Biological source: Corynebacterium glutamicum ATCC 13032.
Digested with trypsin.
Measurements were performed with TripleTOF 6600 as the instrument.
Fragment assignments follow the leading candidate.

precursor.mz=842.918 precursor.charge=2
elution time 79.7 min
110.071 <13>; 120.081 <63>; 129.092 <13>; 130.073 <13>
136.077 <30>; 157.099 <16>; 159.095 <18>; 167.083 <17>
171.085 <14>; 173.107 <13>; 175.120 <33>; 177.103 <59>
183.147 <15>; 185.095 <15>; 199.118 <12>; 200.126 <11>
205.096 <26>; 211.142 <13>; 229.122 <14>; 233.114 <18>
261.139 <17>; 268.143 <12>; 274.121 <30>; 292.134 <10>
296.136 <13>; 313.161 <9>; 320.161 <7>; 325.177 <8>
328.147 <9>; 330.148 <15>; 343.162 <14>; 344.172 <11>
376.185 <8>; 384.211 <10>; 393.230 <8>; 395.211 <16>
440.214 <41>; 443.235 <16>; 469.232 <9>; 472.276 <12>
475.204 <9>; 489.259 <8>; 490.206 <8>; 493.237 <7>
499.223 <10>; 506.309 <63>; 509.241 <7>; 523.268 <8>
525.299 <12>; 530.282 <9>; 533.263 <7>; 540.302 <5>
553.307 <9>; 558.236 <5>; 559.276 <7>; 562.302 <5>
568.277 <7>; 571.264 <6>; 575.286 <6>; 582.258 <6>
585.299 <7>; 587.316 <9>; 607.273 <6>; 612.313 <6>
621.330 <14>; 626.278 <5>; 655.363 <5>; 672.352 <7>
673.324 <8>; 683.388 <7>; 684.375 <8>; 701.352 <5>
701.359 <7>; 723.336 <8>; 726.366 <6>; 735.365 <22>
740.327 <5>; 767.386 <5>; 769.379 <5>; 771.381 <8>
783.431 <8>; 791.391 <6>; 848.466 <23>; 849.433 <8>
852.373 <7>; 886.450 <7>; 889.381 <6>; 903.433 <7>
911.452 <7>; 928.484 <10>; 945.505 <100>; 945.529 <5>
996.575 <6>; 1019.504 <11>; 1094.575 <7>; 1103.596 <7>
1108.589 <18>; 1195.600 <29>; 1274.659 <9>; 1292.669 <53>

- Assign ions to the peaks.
  945.505 [y8], 506.309 [y4], 120.081 [imm(F)], 177.103 [a2], 1292.669 [y11], 440.214 [internal PLND], 175.120 [y1], 136.077 [imm(Y)], 274.121 [b3-H2O], 1195.600 [y10], 205.096 [b2], 848.466 [y7], 735.365 [y6], 1108.589 [y9], 343.162 [internal LND], 621.330 [y5], 928.484 [y8-NH3], 292.134 [b3], 1274.659 [y11-H2O], 393.230 [y3], 376.185 [internal DLF], 740.327 [b7]

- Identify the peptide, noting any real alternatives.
  GFSTPSYPLNDLFAR, 99%

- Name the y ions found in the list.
  y1, y3, y4, y5, y6, y7, y8, y9, y10 and y11.

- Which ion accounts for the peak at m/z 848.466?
  m/z 848.466 corresponds to y7, i.e. the last 7 residues (LNDLFAR), charge 1+.

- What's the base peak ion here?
  Assignment for m/z 945.505: y8, i.e. the last 8 residues (PLNDLFAR), charge 1+.